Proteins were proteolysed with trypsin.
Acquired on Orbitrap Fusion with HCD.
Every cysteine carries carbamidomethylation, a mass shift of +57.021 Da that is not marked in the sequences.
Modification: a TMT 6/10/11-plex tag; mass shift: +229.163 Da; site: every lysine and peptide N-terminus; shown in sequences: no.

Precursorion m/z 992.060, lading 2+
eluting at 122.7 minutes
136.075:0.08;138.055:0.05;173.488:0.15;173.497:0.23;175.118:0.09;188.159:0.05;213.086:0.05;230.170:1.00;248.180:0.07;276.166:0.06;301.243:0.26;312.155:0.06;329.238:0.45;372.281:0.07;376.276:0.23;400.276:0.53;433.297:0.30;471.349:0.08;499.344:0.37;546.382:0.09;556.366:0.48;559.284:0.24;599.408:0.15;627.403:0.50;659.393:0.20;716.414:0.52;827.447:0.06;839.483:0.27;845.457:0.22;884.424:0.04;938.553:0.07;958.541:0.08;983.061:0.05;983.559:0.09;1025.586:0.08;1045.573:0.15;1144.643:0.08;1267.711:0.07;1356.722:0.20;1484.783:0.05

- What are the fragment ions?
  y1 +K (376.276); y2 +G (433.297); y4 +PE (659.393); y5 +G (716.414); y6 +E (845.457); y7 +I (958.541); y8 +S (1045.573); y9 +V (1144.643); y11 +PD (1356.722); y13 +GA (1484.783); b1 +V (329.238); b2 +A (400.276); b3 +V (499.344); b4 +G (556.366); b5 +A (627.403); b7 +PD (839.483); b8 +V (938.553); b9 +S (1025.586); b11 +IE (1267.711); y6-H2O (827.447); a1 (301.243); a2 (372.281); a3 (471.349); a5 (599.408); p-H2O²⁺ (983.061); PD internal (213.086); PDV internal (312.155); cleaved tag (230.170); p-H2O²⁺+i (983.559)

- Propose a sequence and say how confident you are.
  VAVGAPDVSIEGPEGK, near certain

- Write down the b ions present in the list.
  b1, b2, b3, b4, b5, b7, b8, b9 and b11.

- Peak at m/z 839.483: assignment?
  mz=839.483; ion=b7; description=the first 7 residues (VAVGAPD), charge 1+